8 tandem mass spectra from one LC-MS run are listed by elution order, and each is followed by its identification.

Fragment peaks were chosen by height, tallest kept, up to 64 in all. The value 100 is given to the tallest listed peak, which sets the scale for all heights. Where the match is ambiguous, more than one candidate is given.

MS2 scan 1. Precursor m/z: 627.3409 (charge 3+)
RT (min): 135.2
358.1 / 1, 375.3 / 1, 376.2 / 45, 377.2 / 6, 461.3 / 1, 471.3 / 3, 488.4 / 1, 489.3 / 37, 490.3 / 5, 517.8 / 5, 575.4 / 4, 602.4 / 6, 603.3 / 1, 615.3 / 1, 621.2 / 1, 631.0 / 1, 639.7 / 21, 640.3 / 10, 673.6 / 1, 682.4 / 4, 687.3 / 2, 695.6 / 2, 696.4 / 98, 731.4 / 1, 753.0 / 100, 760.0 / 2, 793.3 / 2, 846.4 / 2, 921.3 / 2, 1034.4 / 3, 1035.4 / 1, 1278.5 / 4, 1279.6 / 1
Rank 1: [TMT6plex]-DMTSEQLDEILK[TMT6plex], firm
Source protein: Sodium/potassium-transporting ATPase subunit alpha-2 (ATP1A2, P50993); Organism: Homo sapiens
Fragment ions:
376.2 y(1)
489.3 y(2)
602.4 y(3)
731.4 y(4)
921.3 b(6)
1034.4 b(7)
517.8 b(7)^2
575.4 b(8)^2
1278.5 b(9)
639.7 b(9)^2
696.4 b(10)^2
753.0 b(11)^2
687.3 b(10)-18^2
377.2 y(1)+i
490.3 y(2)+i
603.3 y(3)+i
1035.4 b(7)+i
1279.6 b(9)+i

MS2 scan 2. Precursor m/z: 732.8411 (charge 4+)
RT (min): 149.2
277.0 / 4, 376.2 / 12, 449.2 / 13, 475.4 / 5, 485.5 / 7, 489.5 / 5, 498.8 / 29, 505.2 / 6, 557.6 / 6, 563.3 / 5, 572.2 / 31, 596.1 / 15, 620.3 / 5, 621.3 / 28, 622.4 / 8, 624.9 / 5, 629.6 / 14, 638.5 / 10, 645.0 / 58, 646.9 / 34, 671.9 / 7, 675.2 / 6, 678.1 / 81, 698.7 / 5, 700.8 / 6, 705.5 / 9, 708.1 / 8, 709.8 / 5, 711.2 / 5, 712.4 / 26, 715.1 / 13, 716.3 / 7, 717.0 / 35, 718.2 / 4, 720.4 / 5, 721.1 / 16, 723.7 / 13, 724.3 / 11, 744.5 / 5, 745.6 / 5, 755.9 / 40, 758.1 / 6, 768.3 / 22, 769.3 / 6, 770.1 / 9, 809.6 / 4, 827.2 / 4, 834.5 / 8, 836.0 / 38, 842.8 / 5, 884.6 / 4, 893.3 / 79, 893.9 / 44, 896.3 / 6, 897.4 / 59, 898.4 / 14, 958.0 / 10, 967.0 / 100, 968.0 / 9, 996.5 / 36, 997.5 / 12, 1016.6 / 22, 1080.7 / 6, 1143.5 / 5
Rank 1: [TMT6plex]-DYIFEVM[Oxidation]DC[Carbamidomethyl]SMPLIGEHQVEDR, good
Source protein: Synapsin-2 (SYN2, Q92777); Organism: Homo sapiens
Fragment ions:
646.9 y(11)^2
712.4 y(12)^2
755.9 y(13)^2
836.0 y(14)^2
893.3 y(15)^2
596.1 y(15)^3
967.0 y(16)^2
645.0 y(16)^3
1016.6 y(17)^2
678.1 y(17)^3
721.1 y(18)^3
770.1 y(19)^3
621.3 b(3)
768.3 b(4)
897.4 b(5)
449.2 b(5)^2
996.5 b(6)
1143.5 b(7)
958.0 y(16)-18^2
622.4 b(3)+i
769.3 b(4)+i
898.4 b(5)+i
997.5 b(6)+i

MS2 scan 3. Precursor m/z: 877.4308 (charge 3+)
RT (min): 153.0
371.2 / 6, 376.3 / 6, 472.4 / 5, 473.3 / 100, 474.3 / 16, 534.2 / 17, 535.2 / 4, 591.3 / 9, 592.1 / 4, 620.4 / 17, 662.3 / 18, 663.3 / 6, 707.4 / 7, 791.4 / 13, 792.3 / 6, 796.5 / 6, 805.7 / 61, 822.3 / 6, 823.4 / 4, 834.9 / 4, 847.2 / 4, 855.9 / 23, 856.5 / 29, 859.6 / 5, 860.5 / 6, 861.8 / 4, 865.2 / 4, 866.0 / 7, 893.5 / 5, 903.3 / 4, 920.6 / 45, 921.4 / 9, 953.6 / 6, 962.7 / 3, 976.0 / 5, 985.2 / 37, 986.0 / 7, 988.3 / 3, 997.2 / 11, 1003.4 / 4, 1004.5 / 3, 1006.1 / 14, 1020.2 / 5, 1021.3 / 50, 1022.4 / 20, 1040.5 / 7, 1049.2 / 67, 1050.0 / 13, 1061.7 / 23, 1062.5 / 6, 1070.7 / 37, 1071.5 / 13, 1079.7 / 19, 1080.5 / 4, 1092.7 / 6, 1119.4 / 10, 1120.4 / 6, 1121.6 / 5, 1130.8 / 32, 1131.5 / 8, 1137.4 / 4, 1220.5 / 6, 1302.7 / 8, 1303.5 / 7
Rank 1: [Acetyl]-SLQYGAEETPLAGSYGAADSFPK[TMT6plex], firm
Source protein: Ras-related GTP-binding protein C (RRAGC, Q9HB90); Organism: Homo sapiens
Fragment ions:
376.3 y(1)
473.3 y(2)
620.4 y(3)
707.4 y(4)
893.5 y(6)
855.9 y(15)^2
920.6 y(16)^2
985.2 y(17)^2
1049.2 y(19)^2
1130.8 y(20)^2
371.2 b(3)
534.2 b(4)
591.3 b(5)
662.3 b(6)
791.4 b(7)
1021.3 b(9)
1302.7 b(12)
1006.1 b(20)^2
1079.7 b(21)^2
903.3 b(8)-17
860.5 b(17)-18^2
997.2 b(20)-18^2
1070.7 b(21)-18^2
805.7 y(14)^2 or b(15)^2
474.3 y(2)+i
535.2 b(4)+i
592.1 b(5)+i
663.3 b(6)+i
792.3 b(7)+i
1022.4 b(9)+i
1303.5 b(12)+i

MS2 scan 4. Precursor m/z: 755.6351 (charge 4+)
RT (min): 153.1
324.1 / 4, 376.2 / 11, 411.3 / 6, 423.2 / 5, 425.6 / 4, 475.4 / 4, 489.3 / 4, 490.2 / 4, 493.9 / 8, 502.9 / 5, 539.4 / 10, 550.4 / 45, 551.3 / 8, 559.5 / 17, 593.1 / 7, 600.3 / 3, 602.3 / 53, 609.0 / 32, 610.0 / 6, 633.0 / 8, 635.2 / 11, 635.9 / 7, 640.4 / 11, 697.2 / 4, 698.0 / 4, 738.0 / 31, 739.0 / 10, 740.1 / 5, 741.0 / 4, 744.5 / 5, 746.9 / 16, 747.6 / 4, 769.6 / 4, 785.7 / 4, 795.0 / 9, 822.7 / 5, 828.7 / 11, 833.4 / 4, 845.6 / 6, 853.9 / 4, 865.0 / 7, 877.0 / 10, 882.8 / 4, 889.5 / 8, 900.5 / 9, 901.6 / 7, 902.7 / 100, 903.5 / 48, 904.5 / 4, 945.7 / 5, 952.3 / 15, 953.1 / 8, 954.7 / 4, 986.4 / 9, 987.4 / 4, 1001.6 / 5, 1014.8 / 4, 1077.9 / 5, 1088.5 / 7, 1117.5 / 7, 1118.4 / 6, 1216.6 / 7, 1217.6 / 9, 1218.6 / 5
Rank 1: [TMT6plex]-YSEMYTIVPAEIESQVEEC[Carbamidomethyl]RK[TMT6plex], firm
Source protein: Nesprin-2 (SYNE2, Q8WXH0); Organism: Homo sapiens
Fragment ions:
376.2 y(1)
853.9 y(12)^2
902.7 y(13)^2
602.3 y(13)^3
952.3 y(14)^2
635.2 y(14)^3
1117.5 b(7)
559.5 b(7)^2
1216.6 b(8)
609.0 b(8)^2 or b(3)
986.4 b(6)-18 or b(15)^2
1118.4 b(7)+i

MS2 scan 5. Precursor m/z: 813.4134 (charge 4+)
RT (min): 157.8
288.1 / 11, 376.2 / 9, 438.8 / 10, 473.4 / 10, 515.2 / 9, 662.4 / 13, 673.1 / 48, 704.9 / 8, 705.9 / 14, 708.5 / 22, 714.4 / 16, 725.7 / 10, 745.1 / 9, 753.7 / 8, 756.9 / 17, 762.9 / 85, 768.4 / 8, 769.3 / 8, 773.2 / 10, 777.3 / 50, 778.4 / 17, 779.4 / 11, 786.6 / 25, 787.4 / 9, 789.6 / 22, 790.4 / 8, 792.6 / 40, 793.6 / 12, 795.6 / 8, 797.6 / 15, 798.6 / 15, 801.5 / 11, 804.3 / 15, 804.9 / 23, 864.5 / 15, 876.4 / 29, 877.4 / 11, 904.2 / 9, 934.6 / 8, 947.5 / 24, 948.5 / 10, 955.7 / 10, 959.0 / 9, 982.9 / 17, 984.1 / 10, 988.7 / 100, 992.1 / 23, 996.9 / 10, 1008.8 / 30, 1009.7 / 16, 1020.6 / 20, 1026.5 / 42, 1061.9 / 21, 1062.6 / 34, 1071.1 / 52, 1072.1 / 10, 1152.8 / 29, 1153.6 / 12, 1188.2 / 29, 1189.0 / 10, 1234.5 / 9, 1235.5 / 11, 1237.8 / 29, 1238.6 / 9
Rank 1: [TMT6plex]-VEQAEFSELNLVAHADGTYAVDM[Oxidation]QVLR, good
Source protein: Synapsin-2 (SYN2, Q92777); Organism: Homo sapiens
Fragment ions:
288.1 y(2)
515.2 y(4)
662.4 y(5)
777.3 y(6)
876.4 y(7)
438.8 y(7)^2
947.5 y(8)
934.6 b(15)^2
992.1 b(16)^2
1071.1 b(18)^2
1152.8 b(19)^2
1188.2 b(20)^2
1237.8 b(21)^2
768.4 b(5)-18
1020.6 b(7) or b(17)^2
778.4 y(6)+i
877.4 y(7)+i
948.5 y(8)+i

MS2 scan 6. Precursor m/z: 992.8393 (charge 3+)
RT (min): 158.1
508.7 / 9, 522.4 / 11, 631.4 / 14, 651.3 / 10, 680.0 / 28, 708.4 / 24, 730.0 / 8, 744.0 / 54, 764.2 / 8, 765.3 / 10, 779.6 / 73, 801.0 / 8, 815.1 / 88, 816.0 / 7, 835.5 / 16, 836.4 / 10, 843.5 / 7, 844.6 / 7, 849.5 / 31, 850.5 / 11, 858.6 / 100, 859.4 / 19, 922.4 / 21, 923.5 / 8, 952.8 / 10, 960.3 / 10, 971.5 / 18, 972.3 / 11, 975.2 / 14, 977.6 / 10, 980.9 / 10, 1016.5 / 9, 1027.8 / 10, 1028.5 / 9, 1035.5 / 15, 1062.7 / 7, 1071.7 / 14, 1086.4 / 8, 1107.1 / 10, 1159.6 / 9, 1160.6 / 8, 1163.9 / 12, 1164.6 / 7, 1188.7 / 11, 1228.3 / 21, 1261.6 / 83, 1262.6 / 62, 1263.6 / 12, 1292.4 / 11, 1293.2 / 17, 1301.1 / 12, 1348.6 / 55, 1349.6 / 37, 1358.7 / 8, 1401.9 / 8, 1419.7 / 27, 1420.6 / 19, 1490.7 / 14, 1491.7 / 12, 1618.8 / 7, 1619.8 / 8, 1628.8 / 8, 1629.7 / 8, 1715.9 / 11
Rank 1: [TMT6plex]-RLSLESEGAGEGAAASPELSALEEAFR, firm
Source protein: Tubulin polymerization-promoting protein (TPPP, O94811); Organism: Homo sapiens
Fragment ions:
651.3 y(5)
764.2 y(6)
922.4 y(8)
1035.5 y(9)
1164.6 y(10)
1261.6 y(11)
631.4 y(11)^2
1348.6 y(12)
1419.7 y(13)
1490.7 y(14)
1618.8 y(16)
1358.7 b(11)
680.0 b(11)^2
708.4 b(12)^2
744.0 b(13)^2
779.6 b(14)^2
1628.8 b(15)
815.1 b(15)^2
1715.9 b(16)
858.6 b(16)^2
971.5 b(18)^2
1071.7 b(20)^2
1107.1 b(21)^2
1163.9 b(22)^2
1228.3 b(23)^2
1401.9 b(26)^2
801.0 y(16)-18^2
849.5 b(16)-18^2
1016.5 a(7)
923.5 y(8)+i
1262.6 y(11)+i
1349.6 y(12)+i
1420.6 y(13)+i
1491.7 y(14)+i
1619.8 y(16)+i
1629.7 b(15)+i

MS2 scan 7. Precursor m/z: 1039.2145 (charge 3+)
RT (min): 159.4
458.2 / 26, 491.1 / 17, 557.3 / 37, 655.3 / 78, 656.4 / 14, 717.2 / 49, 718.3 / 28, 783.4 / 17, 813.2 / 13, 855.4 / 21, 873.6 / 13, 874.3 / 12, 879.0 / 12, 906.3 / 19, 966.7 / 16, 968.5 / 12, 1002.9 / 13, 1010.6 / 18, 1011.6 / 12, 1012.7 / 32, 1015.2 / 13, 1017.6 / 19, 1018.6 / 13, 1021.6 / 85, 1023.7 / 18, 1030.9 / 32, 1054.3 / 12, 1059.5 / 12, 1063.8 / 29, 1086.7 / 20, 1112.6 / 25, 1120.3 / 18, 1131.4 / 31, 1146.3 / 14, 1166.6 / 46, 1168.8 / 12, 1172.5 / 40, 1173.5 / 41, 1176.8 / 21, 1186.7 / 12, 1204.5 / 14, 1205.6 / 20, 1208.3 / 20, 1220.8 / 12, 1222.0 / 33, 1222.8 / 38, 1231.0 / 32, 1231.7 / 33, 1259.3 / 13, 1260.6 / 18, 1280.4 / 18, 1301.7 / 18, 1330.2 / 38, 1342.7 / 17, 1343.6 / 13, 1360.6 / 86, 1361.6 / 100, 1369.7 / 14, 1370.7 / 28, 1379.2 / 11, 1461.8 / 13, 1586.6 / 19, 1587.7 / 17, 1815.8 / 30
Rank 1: [TMT6plex]-IDVPQDLEDDLTATPLSHATVPQSPAR, good
Source protein: SNF-related serine/threonine-protein kinase (SNRK, Q9NRH2); Organism: Homo sapiens
Fragment ions:
655.3 y(6)
855.4 y(8)
1360.6 y(13)
1461.8 y(14)
874.3 y(17)^2
1231.7 y(23)^2
1280.4 y(24)^2
1330.2 y(25)^2
458.2 b(2)
557.3 b(3)
1010.6 b(7)
1369.7 b(10)
1131.4 b(19)^2
1231.0 b(21)^2
1086.7 b(18)-18^2
1172.5 b(20)-18^2
656.4 y(6)+i
1011.6 b(7)+i

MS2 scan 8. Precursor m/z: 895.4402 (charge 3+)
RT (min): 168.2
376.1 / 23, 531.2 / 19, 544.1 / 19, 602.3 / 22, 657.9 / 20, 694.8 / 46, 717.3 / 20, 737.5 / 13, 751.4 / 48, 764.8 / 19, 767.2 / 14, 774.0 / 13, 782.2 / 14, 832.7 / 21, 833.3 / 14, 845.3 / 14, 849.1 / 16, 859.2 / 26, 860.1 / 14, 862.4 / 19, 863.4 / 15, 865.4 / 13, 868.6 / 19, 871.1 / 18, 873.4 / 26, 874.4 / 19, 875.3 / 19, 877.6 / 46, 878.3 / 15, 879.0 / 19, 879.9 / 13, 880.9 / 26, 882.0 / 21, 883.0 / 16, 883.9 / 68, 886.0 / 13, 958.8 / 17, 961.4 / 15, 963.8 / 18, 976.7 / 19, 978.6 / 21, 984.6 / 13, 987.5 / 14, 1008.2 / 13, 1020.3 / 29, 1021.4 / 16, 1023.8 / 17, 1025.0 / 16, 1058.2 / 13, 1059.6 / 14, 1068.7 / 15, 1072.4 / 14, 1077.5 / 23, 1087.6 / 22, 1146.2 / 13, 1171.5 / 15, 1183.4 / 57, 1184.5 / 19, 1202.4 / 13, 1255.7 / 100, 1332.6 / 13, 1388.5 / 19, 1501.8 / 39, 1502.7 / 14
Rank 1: [TMT6plex]-IFNIQLEDEGIYEC[Carbamidomethyl]EAENIR, firm
Source protein: Contactin-1 (CNTN1, Q12860); Organism: Homo sapiens
Fragment ions:
531.2 y(4)
602.3 y(5)
1020.3 y(8)
1183.4 y(9)
984.6 y(16)^2
1171.5 y(19)^2
717.3 b(4)
845.3 b(5)
1087.6 b(7)
1202.4 b(8)
1388.5 b(10)
694.8 b(10)^2
1501.8 b(11)
751.4 b(11)^2
1077.5 b(16)^2
1255.7 b(19)^2
873.4 y(7)-18
1068.7 b(16)-18^2
874.4 y(7)-18+i
1021.4 y(8)+i
1184.5 y(9)+i
1502.7 b(11)+i

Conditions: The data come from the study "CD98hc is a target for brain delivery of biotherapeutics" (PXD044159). organism=Homo sapiens. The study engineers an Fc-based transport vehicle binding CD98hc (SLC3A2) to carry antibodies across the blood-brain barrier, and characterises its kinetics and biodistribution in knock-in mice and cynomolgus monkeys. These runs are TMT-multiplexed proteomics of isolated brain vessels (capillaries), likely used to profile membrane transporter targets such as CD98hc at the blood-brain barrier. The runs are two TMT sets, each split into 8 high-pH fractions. Brain capillaries lysed in DDM buffer, sonicated, reduced/alkylated, TCA-precipitated, LysC/trypsin digested, TMT 10-plex labelled, pooled, high-pH reversed-phase fractionated into 8 fractions; LC-MS2/MS3 on Orbitrap Fusion. The digestion used trypsin. The fragmentation method was CID, and the measurements were made on Orbitrap Fusion. Fragments were measured at unit resolution, so match them within 0.5 m/z.